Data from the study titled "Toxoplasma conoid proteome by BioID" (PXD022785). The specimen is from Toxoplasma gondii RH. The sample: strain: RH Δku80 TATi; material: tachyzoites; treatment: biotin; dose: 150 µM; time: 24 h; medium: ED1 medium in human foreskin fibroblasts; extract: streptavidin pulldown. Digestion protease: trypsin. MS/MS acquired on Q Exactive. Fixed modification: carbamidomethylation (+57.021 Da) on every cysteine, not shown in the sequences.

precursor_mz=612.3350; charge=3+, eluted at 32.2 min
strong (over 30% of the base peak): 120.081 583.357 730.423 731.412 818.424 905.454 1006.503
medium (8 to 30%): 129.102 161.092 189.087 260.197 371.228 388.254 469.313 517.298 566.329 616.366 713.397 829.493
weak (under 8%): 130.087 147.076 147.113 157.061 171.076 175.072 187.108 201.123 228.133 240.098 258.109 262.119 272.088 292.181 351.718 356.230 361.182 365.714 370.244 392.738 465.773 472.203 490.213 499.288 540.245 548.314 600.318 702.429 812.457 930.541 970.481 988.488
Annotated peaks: 120.081 = imm F, 129.102 = y1-H2O, 130.087 = y1-NH3, 147.076 = internal-SS-CO, 147.113 = y1, 157.061 = internal-SS-H2O, 161.092 = internal-TS-CO, 171.076 = internal-TS-H2O, 175.072 = internal-SS, 189.087 = internal-TS, 201.123 = internal-VT, 228.133 = internal-IN, 240.098 = internal-EQ-H2O, 258.109 = internal-EQ, 260.197 = y2, 262.119 = internal-NF, 292.181 = b6++, 356.230 = b4, 365.714 = b7++, 370.244 = y3-H2O, 371.228 = y3-NH3, 388.254 = y3, 465.773 = b9++, 469.313 = b5, 472.203 = internal-DVEQ, 499.288 = y4-H2O, 517.298 = y4, 566.329 = b6-NH3, 583.357 = b6, 616.366 = y5, 702.429 = a7, 713.397 = b7-NH3, 730.423 = b7, 818.424 = y7, 829.493 = b8, 905.454 = y8, 930.541 = b9, 988.488 = y9-H2O, 1006.503 = y9
Candidate sequences:
1) KGVAINFVTSSDVEQLK, 99%
PTMs: none
Chemical formula: C81H135N21O27
Calculated monoisotopic mass: 1833.9836 Da
Precursor error: -0.2 ppm
Explained intensity: 89%
Cleavages seen: 12 of 16
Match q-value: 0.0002
Measured neutral mass: 1833.983 Da
Order taken from the database: K1-A4, S11-D12